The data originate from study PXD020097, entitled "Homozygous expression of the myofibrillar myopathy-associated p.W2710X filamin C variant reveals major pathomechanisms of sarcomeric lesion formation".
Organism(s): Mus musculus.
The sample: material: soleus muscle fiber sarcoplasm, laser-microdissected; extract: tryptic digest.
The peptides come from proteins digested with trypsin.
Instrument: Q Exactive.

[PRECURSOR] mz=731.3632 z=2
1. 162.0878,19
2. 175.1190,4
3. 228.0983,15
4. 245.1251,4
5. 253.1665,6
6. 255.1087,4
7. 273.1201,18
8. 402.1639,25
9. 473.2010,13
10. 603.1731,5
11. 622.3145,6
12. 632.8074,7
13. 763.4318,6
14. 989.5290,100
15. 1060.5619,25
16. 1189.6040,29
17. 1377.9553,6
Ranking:
#1 [Carbamidomethyl]-SQEAPESSTVTLR (0.40)
#2 something else (0.60)
Observed mass: 1460.712 Da
Peak identities: 989.53: y(9), 1189.60: y(11), 1060.56: y(10), 402.16: b(3), 273.12: b(2), 473.20: b(4), 763.43: y(7), 175.12: y(1), 245.13: a(2), 255.11: b(2)-H2O